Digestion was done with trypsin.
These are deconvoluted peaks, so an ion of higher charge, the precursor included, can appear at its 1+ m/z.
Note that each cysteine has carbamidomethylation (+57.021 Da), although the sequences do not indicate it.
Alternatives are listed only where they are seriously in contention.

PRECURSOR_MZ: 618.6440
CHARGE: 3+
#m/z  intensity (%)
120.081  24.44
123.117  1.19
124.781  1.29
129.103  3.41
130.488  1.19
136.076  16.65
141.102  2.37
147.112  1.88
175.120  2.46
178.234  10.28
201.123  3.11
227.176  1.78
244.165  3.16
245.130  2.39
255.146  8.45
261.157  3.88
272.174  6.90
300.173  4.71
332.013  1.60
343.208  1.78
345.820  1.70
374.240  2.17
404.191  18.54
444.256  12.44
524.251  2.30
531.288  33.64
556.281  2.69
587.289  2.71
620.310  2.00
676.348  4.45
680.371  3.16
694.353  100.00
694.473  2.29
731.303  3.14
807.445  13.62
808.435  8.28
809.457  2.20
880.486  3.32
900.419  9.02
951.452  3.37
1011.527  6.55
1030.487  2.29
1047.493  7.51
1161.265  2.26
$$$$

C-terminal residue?
Arginine, i.e. R.

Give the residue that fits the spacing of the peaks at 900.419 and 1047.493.
A residue mass of 147.068, that of phenylalanine (F), matches the observed gap of 147.074.

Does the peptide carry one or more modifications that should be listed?
No, none to report.

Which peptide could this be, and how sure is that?
LWQQTENFIYSTAPR - very high, 99%

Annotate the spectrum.
Imm-F (120.081) | Imm-Y (136.076) | y1 (175.120) | y2-NH3 (255.146) | y2 (272.174) | b2 (300.173) | y3 (343.208) | y4 (444.256) | y5 (531.288) | b4 (556.281) | y6-H2O (676.348) | y6 (694.353) | y7 (807.445) | b7 (900.419) | b8 (1047.493)

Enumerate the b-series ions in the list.
b2, b4, b7 and b8.